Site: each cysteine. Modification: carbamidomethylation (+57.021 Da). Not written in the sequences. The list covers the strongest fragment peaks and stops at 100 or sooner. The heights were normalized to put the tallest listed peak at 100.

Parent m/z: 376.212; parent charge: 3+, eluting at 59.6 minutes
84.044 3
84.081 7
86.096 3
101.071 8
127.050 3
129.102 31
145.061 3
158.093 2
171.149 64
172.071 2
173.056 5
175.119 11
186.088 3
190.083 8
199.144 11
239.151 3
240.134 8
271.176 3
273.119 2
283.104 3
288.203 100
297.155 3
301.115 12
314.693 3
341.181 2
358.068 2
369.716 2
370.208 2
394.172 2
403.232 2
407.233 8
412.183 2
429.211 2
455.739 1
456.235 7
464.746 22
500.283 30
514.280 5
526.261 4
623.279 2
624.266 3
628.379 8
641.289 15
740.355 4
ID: VVN[Deamidated]GQKPDIR (near certain)
Elemental formula: C48H83N15O16; Theoretical neutral mass: 1125.6142 Da; Explained intensity: 77%; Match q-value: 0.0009; Species: Caenorhabditis elegans; Order not shown by the fragments: G4-Q5
Interpreted peaks: 84.044 (Imm-Q-17), 84.081 (Imm-K-17), 86.096 (Imm-L/I), 101.071 (Imm-Q), 145.061 (internal N[Deamidated]G-28), 158.093 (y1-17), 171.149 (a2), 173.056 (internal N[Deamidated]G), 175.119 (y1), 186.088 (internal GQ), 199.144 (b2), 271.176 (y2-17), 288.203 (y2), 301.115 (internal N[Deamidated]GQ), 314.693 (y5^2+), 341.181 (internal KPD), 369.716 (y6-18^2+), 370.208 (precursor-18^3+), 403.232 (y3), 407.233 (y7^2+), 429.211 (internal N[Deamidated]GQK), 455.739 (y8-18^2+), 456.235 (y8-17^2+), 464.746 (y8^2+), 500.283 (y4), 514.280 (y9^2+), 628.379 (y5)

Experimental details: Species sampled: Caenorhabditis elegans. The sample: material: whole animals, neuronal proteins labelled by TurboID; genotype: pkc-1(nj3) loss of function; pan-neuronal TurboID; time: young adult; extract: streptavidin-enriched proteins, total peptides. Protease: trypsin. Instrument: Q Exactive HF (fragmentation by HCD).